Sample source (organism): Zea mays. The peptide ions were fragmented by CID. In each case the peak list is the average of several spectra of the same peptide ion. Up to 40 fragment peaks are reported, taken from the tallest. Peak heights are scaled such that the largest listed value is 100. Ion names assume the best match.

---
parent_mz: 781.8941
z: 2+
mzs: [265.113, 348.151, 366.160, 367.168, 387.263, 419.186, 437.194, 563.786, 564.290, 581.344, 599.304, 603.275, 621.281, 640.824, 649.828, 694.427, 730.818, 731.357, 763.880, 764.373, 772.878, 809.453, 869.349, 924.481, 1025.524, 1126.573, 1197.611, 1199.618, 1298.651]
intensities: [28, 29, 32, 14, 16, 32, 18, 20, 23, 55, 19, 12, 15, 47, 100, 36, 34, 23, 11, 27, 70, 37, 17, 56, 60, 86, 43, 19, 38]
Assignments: y3 387.263, y5 581.344, y6 694.427, y7 809.453, y8 924.481, y9 1025.524, y10 1126.573, y10^2 563.786, y11 1197.611, y11^2 599.304, y12 1298.651, y12^2 649.828, y13^2 731.357, b2 265.113, b3 366.160, b4 437.194, b8 869.349, y12-18^2 640.824, b3-18 348.151, b4-18 419.186, b6-18 621.281, parent-18^2 772.878, b3+i 367.168, y10^2+i 564.290
Top hit: TYTATTDDIGHVLR - 99%
Cleavages seen: 10 of 13
Stretches of unproven order: G10-H11, V12-R14